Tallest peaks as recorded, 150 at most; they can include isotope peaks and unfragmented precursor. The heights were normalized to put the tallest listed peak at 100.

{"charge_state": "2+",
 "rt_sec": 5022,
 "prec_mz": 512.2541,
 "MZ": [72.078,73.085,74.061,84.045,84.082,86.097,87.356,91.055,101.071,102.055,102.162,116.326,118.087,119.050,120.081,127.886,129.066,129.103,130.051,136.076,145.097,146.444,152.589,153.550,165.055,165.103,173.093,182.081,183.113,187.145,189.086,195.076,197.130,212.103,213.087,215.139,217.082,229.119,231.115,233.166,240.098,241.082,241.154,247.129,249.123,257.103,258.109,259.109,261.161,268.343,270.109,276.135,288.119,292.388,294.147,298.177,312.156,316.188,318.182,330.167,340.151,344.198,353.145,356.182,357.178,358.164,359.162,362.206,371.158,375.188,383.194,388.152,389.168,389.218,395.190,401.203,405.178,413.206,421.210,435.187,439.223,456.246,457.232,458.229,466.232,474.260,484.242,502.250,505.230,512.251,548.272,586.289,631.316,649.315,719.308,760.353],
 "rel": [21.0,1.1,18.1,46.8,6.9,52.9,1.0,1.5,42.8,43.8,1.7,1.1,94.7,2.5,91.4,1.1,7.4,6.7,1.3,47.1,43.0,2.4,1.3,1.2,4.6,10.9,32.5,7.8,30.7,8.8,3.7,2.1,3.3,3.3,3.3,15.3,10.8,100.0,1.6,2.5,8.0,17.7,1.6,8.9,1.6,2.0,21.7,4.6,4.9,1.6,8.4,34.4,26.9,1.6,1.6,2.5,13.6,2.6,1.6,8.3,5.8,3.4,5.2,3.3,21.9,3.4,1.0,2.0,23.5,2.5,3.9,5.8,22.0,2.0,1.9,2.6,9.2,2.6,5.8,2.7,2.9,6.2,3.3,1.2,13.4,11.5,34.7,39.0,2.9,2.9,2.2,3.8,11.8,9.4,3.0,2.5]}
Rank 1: TADTLFQEV
Assignment confidence: 0.99
Runners-up: nothing close
Chemical formula: C45H70N10O17
Monoisotopic mass: 1022.4920 Da
Intensity explained: 77%
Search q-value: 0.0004
Taxon: Homo sapiens
Neutral mass: 1022.494 Da
Order taken from the database: T1-A2
Peak annotations: 74.061 (a1); 84.045 (E-H2O immonium); 86.097 (L/I immonium); 101.071 (Q immonium); 102.055 (E immonium); 118.087 (y1); 120.081 (F immonium); 145.097 (a2); 173.093 (b2); 187.145 (int TL-CO); 189.086 (int DT-CO); 197.130 (int TL-H2O); 215.139 (int TL); 217.082 (int DT); 229.119 (y2-H2O); 233.166 (int LF-CO); 240.098 (int QE-H2O); 247.129 (y2); 258.109 (int QE); 261.161 (int LF); 270.109 (b3-H2O); 276.135 (int FQ); 288.119 (b3); 312.156 (int DTL-H2O); 330.167 (int DTL); 344.198 (int TLF-H2O); 357.178 (y3-H2O); 358.164 (y3-NH3); 362.206 (int TLF); 371.158 (b4-H2O); 375.188 (y3); 389.168 (b4); 389.218 (int LFQ); 401.203 (int ADTL); 405.178 (int FQE); 474.260 (a5); 484.242 (b5-H2O); 502.250 (b5); 505.230 (y4-NH3); 512.251 (parent++); 631.316 (b6-H2O); 649.315 (b6); 760.353 (b7-NH3)

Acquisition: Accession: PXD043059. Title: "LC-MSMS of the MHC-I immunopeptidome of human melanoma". The sample was taken from Homo sapiens. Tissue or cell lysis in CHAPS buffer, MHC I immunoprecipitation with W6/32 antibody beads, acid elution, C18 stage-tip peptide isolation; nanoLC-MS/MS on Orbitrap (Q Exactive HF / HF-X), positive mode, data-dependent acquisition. Conditions of this sample: extract: MHC class I immunoprecipitated peptides. These peptides were analyzed without prior protease digestion.